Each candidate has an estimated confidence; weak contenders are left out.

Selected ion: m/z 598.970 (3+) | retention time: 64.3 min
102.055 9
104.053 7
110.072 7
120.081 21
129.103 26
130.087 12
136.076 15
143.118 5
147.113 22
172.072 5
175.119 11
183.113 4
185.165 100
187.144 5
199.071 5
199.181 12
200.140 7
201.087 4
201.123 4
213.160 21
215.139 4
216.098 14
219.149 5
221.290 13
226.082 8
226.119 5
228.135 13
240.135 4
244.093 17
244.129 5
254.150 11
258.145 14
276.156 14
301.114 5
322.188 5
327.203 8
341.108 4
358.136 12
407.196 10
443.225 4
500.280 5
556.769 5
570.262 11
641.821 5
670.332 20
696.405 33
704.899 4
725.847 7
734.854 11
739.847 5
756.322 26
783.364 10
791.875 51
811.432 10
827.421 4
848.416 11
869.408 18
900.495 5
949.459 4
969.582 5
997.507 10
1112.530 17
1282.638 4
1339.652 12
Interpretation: VINEGGIDKLGEYMEK
Reliability: 99%
Mods: none
Elemental formula: C78H127N19O27S
Calculated monoisotopic mass: 1793.8870 Da
Bonds covered: 13 of 15
Organism: Homo sapiens
Order taken from the database: G6-I7, G11-E12
Annotated peaks: immonium E = 102.055 | immonium M = 104.053 | y1-H2O+ = 129.103 | y1-NH3+ = 130.087 | immonium Y = 136.076 | y1+ = 147.113 | a2+ = 185.165 | internal-IN-CO = 200.140 | b2+ = 213.160 | internal-NE-CO = 216.098 | internal-NE-H2O = 226.082 | internal-IN = 228.135 | internal-NE = 244.093 | internal-DK = 244.129 | y2-H2O+ = 258.145 | y2+ = 276.156 | internal-NEG = 301.114 | b3+ = 327.203 | internal-NEGG = 358.136 | y3+ = 407.196 | y9++ = 556.769 | y4+ = 570.262 | y11++ = 641.821 | y12++ = 670.332 | y13-H2O++ = 725.847 | y13++ = 734.854 | y6+ = 756.322 | y14-NH3++ = 783.364 | y14++ = 791.875 | y15++ = 848.416 | y7+ = 869.408 | y8+ = 997.507 | y9+ = 1112.530 | y11+ = 1282.638 | y12+ = 1339.652

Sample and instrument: Species: Homo sapiens. Conditions of this sample: material: bladder tissue; method: LC-MS/MS, Q Exactive HF. Acquired with HCD fragmentation.